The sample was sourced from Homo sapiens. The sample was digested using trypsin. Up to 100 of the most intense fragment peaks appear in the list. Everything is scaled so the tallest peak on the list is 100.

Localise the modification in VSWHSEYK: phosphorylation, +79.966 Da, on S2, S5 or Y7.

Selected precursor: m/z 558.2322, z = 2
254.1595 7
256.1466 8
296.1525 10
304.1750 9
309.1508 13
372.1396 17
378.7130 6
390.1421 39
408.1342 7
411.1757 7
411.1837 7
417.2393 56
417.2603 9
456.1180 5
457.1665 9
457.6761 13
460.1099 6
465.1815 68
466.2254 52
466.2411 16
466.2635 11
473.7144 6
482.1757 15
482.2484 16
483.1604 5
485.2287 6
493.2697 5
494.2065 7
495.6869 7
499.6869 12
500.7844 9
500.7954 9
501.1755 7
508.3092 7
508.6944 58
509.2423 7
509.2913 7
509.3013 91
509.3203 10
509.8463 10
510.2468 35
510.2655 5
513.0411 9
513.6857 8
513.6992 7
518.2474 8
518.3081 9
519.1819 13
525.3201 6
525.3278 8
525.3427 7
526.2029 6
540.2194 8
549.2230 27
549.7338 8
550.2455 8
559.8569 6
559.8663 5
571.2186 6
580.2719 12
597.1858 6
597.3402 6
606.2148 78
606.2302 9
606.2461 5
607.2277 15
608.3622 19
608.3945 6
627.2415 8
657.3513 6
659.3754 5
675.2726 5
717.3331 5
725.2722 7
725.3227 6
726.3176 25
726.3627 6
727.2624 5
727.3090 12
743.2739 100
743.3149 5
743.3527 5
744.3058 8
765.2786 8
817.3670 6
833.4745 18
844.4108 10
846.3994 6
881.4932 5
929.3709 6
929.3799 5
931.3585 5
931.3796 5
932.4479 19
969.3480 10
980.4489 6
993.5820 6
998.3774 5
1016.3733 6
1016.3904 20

The modification sits at Y7, so the peptide is VSWHSEY(ph)K. The observation of y2 at 390.1421, y3 at 519.1819 and b6 at 726.3176 is consistent with Y7 and inconsistent with S5. The modification must be on Y7, not on S2, to fit y6^2 at 465.1815, y4 at 606.2148 and y5 at 743.2739.

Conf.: 0.99
Matched peaks:
ion	m/z
y2	390.1421
y3	519.1819
y4	606.2148
y5	743.2739
y5^2	372.1396
y6^2	465.1815
y7	1016.3904
y7^2	508.6944
b4	510.2468
b6	726.3176
b7	969.3480
y3-H2O	501.1755
y5-H2O	725.2722
y7-H2O	998.3774
y7-H2O^2	499.6869
a4	482.2484
p-H3PO4^2	509.2423
p-H2O^2	549.2230
int SWH	411.1757
int SEY(ph)	460.1099
int WHSE	540.2194